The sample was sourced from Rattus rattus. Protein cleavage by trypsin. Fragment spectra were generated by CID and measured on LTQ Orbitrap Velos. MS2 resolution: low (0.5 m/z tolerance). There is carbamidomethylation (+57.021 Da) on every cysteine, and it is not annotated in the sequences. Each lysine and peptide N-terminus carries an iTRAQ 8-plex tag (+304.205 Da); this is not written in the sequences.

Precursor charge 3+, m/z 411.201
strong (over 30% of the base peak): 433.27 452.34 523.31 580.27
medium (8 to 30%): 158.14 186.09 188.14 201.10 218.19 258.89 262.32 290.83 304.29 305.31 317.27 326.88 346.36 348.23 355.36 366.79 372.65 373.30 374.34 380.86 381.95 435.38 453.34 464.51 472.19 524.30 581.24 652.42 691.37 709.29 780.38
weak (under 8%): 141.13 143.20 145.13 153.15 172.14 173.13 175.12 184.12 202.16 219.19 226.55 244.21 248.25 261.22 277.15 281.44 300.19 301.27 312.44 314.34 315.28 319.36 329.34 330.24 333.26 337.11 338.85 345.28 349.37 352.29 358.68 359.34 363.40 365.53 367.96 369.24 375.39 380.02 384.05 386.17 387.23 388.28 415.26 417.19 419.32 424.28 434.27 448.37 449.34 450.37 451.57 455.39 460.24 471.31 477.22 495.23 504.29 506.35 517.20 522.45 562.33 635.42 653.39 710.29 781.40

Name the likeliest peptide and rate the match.
1. FAEM[Oxidation]EER (near certain)

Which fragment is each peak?
158.14 [y1-NH3], 175.12 [y1], 290.83 [y4^2+], 304.29 [y2], 346.36 [y5-H2O^2+], 355.36 [y5^2+], 415.26 [y3-H2O], 433.27 [y3], 434.27 [y3 isotope], 452.34 [b1], 453.34 [b1 isotope], 523.31 [b2], 524.30 [b2 isotope], 580.27 [y4], 581.24 [y4 isotope], 652.42 [b3], 653.39 [b3 isotope], 691.37 [y5-H2O], 709.29 [y5], 710.29 [y5 isotope], 780.38 [y6]